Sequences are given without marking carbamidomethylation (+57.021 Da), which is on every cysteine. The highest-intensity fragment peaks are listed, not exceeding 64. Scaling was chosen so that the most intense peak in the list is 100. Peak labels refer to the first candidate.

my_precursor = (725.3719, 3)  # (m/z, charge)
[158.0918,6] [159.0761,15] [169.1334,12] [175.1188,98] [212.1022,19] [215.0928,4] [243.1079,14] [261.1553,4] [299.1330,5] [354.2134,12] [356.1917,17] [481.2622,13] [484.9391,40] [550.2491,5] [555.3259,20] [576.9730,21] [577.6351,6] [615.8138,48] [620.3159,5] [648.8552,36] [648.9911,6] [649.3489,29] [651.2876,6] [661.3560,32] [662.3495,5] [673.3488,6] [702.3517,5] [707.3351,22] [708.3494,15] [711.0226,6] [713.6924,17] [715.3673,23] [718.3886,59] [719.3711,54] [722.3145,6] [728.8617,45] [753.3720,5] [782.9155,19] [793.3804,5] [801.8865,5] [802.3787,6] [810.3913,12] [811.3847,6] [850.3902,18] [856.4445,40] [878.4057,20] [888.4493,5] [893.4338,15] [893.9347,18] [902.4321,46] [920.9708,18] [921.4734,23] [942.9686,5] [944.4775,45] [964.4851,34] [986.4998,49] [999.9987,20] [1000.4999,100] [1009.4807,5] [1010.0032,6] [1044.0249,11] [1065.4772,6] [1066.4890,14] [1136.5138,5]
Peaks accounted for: 175.12 = y1, 555.33 = y5, 718.39 = y6, 944.48 = y8, 648.86 = y11++, 159.08 = b2, 878.41 = b8, 615.81 = b11++, 728.86 = b13++, 810.39 = b14++, 902.43 = b16++, 1000.50 = b18++, 158.09 = y1-NH3, 354.21 = y3-NH3, 782.92 = y13-NH3++, 856.44 = y14-NH3++, 920.97 = y15-NH3++, 964.49 = y16-NH3++, 1000.00 = y17-NH3++, 212.10 = b3-H2O, 299.13 = b4-H2O, 801.89 = b14-NH3++, 893.43 = b16-H2O++, 719.37 = precursor-H2O+++, 893.93 = b16-H2O++ 13C, 921.47 = y15-NH3++ 13C
Proposed sequence: ASASEFERPVRPEYPSPVR
How sure: 90%
Modifications: none | Share of listed intensity explained: 64% | Bonds covered: 7 of 18 | From protein: ATP synthase subunit b (100124008, A0A7M6UW33) | Residues: 26-44 | Observed mass: 2173.094 Da | Stretches of unproven order: A1-S2, A3-R8, P9-R11, P12-E13, P15-S16, P17-V18

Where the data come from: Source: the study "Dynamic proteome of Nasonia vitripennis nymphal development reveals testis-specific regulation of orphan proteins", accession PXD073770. Material from Nasonia vitripennis was analysed. Enzyme used for proteolysis: trypsin. Spectra from Q Exactive HF.